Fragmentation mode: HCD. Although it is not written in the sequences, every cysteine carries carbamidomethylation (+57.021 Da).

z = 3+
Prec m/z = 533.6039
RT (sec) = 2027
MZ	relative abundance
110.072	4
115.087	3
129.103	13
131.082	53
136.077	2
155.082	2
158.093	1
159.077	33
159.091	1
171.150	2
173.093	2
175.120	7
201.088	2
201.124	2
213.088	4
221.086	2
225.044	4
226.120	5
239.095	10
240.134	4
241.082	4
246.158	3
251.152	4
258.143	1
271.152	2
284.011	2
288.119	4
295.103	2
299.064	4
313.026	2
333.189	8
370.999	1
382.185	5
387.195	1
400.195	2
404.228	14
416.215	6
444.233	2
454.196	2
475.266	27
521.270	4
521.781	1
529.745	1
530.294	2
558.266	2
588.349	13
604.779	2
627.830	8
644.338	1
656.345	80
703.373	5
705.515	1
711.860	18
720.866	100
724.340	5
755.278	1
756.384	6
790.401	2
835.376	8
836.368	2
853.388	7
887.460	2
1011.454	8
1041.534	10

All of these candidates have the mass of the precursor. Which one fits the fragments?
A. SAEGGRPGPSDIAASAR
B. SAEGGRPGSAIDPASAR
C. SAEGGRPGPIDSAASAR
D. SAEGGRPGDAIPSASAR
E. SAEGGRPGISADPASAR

Choice A (SAEGGRPGPSDIAASAR). b and y ions with a match: 20 for A, 16 for B, 17 for C, 15 for D and 15 for E.

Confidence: very strong
Fragment matches:
ion	m/z
a2	131.082
internal PG	155.082
y1-17	158.093
b2	159.077
internal AE-28	173.093
y1	175.120
internal AE	201.088
y2	246.158
internal GGR	271.152
b3	288.119
y3	333.189
y4-17	387.195
internal EGGR	400.195
y4	404.228
y9^2+	444.233
internal PGPSD	454.196
y5	475.266
y11^2+	521.270
b6	558.266
y6	588.349
y13^2+	627.830
y14^2+	656.345
y7	703.373
y15-18^2+	711.860
y15^2+	720.866
y16^2+	756.384
y8	790.401
y9	887.460
b11	1011.454
y11	1041.534